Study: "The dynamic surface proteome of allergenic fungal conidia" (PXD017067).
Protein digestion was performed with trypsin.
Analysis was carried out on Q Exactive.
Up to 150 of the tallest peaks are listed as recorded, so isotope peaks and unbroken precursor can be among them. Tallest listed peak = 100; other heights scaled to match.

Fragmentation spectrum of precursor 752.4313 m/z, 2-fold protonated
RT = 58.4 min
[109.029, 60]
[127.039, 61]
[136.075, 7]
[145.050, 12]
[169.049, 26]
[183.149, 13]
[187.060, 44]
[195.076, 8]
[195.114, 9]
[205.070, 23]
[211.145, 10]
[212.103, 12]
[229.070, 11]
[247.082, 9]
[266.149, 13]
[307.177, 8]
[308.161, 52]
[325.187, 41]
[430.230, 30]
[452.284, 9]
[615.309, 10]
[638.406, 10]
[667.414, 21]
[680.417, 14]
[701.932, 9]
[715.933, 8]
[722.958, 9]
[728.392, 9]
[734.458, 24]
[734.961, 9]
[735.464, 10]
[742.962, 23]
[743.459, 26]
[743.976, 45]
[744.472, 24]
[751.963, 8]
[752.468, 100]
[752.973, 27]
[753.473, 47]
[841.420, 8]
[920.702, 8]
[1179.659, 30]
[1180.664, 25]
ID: NPIPLLQIGQPGEK, probability 90%
Modified residues: none
Calculated monoisotopic mass: 1502.8457 Da
Share of listed intensity explained: 24%
Protein: Exo-beta-1,3-glucanase Exg0 (AFUA_1G14450, E9R226)
Position in protein: 655-668
Order not fixed by the main ion series: N1-P2, P4-Q7, G9-Q10, P11-K14
Fragment assignments: 430.23 -> y4, 615.31 -> y6, 728.39 -> y7, 1179.66 -> y11, 212.10 -> b2, 325.19 -> b3, 195.08 -> b2-NH3, 307.18 -> b3-H2O, 308.16 -> b3-NH3, 452.28 -> int. PLLQ, 1180.66 -> y11 13C